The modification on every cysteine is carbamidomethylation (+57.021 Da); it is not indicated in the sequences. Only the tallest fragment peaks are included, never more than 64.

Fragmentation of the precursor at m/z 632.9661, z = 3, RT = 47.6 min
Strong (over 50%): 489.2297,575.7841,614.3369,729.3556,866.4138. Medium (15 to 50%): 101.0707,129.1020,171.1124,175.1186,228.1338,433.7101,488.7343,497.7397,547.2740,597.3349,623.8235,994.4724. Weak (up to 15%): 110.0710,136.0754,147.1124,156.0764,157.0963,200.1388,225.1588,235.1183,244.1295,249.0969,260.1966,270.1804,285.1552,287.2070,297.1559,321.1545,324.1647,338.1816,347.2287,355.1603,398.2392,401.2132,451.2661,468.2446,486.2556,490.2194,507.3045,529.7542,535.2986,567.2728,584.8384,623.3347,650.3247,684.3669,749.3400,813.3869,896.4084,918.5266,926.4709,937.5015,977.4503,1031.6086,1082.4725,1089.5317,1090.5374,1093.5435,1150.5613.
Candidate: PAQPNANNENYSPVPER
Estimated probability: 0.80
Observed mass: 1895.876 Da
Ion assignments: 175.1186 y1+; 401.2132 y3+; 597.3349 y5+; 684.3669 y6+; 297.1559 b3+; 101.0707 immonium Q; 136.0754 immonium Y

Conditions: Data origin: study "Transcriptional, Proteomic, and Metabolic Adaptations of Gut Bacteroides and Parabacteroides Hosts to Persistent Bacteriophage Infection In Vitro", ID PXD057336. Enzyme: trypsin. The instrument was Orbitrap Exploris 480, and the fragmentation method was HCD.